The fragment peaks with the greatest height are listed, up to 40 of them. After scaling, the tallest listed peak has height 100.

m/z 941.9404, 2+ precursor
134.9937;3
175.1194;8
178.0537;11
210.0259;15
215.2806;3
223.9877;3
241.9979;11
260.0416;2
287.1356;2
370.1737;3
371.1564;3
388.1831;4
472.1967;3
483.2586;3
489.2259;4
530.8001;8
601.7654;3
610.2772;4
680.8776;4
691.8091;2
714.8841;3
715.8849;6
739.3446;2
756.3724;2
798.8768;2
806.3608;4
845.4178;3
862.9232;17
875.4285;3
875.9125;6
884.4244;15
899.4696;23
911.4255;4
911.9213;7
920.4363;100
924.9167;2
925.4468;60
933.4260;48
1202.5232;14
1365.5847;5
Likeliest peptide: [Carbamyl]-DKTIYPC[Carbamidomethyl]RGPYPC[Carbamidomethyl]GR
Reliability: 65%
Lower-ranked matches: DK[Carbamyl]TIYPC[Carbamidomethyl]RGPYPC[Carbamidomethyl]GR (confidence 20%)
The doubt is over which residue is modified.
Organism: Candidatus Nitrospira
Ions assigned, taking the likeliest candidate:
134.9937;3 ?
175.1194;8 y1
178.0537;11 ?
210.0259;15 ?
215.2806;3 ?
223.9877;3 ?
241.9979;11 ?
260.0416;2 ?
287.1356;2 b2
370.1737;3 b3-H2O
371.1564;3 b3-NH3
388.1831;4 b3
472.1967;3 y4-NH3
483.2586;3 b4-H2O
489.2259;4 y4
530.8001;8 ?
601.7654;3 y10-NH3++
610.2772;4 y10++
680.8776;4 ?
691.8091;2 y11++
714.8841;3 ?
715.8849;6 ?
739.3446;2 ?
756.3724;2 ?
798.8768;2 y13++
806.3608;4 y7
845.4178;3 ?
862.9232;17 y14++
875.4285;3 ?
875.9125;6 ?
884.4244;15 ?
899.4696;23 ?
911.4255;4 ?
911.9213;7 ?
920.4363;100 ?
924.9167;2 ?
925.4468;60 ?
933.4260;48 prec-NH3++
1202.5232;14 y10-NH3
1365.5847;5 y11-NH3

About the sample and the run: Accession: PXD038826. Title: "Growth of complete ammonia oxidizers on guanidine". The analysed material came from Candidatus Nitrospira inopinata. Proteomics of the comammox bacterium Nitrospira inopinata grown on guanidine or ammonium as sole substrate. The design compares protein expression between the two substrate treatments, with replicate cultures. The peptides come from proteins digested with trypsin. Instrument = Q Exactive HF; fragmentation = HCD.